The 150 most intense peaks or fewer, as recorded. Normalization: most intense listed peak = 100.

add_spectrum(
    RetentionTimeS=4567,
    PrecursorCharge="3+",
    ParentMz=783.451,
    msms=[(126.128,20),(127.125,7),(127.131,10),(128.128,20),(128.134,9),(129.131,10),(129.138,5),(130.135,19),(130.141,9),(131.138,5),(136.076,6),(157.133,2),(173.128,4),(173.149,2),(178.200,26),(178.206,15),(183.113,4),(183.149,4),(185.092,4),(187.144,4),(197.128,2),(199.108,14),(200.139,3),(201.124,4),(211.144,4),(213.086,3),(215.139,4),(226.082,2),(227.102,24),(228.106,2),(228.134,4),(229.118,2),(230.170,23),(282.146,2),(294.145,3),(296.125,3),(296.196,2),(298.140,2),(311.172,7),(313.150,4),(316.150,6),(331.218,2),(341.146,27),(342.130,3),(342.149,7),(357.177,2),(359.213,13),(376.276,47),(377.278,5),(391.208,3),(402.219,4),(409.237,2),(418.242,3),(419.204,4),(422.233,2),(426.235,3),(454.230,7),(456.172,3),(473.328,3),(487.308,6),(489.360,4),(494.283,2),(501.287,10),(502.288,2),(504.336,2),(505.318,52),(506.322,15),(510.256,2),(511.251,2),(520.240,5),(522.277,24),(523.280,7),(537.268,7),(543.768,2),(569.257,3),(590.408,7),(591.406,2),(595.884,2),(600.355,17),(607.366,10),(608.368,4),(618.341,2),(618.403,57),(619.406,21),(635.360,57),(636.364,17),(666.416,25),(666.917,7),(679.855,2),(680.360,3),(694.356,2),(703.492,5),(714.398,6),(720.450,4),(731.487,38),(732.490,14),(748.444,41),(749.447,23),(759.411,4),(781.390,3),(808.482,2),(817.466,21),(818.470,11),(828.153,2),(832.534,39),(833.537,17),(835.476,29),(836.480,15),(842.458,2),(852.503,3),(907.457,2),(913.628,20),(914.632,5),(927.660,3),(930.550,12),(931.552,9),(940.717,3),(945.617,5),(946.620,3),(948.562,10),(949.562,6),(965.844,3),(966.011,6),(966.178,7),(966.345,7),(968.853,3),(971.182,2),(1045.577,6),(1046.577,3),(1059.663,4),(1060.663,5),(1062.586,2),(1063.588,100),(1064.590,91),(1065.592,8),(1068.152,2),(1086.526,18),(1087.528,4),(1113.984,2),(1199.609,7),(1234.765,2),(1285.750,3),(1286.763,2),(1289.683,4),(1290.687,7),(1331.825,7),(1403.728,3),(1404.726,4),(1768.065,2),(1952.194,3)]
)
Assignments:
ion	m/z
y1	376.276
y2	505.318
y3	618.403
y4	731.487
y5	832.534
y6	945.617
y7	1059.663
y9	1285.750
b1	359.213
b2	522.277
b3	635.360
b4	748.444
b5	835.476
b6	948.562
b7	1063.588
b9	1289.683
b10	1403.728
y2-H2O	487.308
b5-H2O	817.466
b6-H2O	930.550
b7-H2O	1045.577
a1	331.218
a2	494.283
a3	607.366
a4	720.450
internal IS-CO	173.128
internal IS-H2O	183.113
internal DP-CO	185.092
internal LT-CO	187.144
internal LT-H2O	197.128
internal PE-CO	199.108
internal NL-CO	200.139
internal IS	201.124
internal DP	213.086
internal LT	215.139
internal PE	227.102
internal NL	228.134
internal LD	229.118
internal SLD-H2O	298.140
internal SLD	316.150
internal PEN	341.146
internal DPE	342.130
internal ENL	357.177
internal PENL	454.230
internal DPEN	456.172
Y immonium	136.076
intact tag	230.170
reporter ion	126.128
reporter ion	127.125
reporter ion	127.131
reporter ion	128.128
reporter ion	128.134
reporter ion	129.131
reporter ion	129.138
reporter ion	130.135
reporter ion	130.141
reporter ion	131.138
internal PE isotope	228.106
internal PEN isotope	342.149
y1 isotope	377.278
y2 isotope	506.322
b2 isotope	523.280
a3 isotope	608.368
y3 isotope	619.406
b3 isotope	636.364
y4 isotope	732.490
b4 isotope	749.447
b5-H2O isotope	818.470
y5 isotope	833.537
b5 isotope	836.480
b6-H2O isotope	931.552
y6 isotope	946.620
b6 isotope	949.562
b7-H2O isotope	1046.577
y7 isotope	1060.663
b7 isotope	1064.590
b7 2nd isotope	1065.592
y9 isotope	1286.763
b10 isotope	1404.726
Candidates, best first:
#1 [TMT6plex]-EYLISLDPENLTLLEK[TMT6plex], 99%
Molecular formula: C102[13C]8H180N20[15N]2O33 | Share of listed intensity explained: 77% | Cleavages seen: 14 of 15 | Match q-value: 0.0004 | Protein match: Peroxisomal carnitine O-octanoyltransferase (Crot, Q9DC50) | Location: 253-268 | Organism: Mus musculus | Observed mass: 2347.331 Da

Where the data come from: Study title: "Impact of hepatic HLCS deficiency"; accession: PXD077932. Origin (species): Mus musculus. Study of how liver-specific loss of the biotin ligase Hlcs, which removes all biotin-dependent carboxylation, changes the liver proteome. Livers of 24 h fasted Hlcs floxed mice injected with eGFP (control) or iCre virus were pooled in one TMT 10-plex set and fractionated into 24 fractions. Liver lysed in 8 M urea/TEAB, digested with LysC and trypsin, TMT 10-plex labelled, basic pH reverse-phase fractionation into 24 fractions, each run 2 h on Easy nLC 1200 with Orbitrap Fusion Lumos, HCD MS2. The proteins were cleaved with trypsin. Instrument: Orbitrap Fusion Lumos, HCD.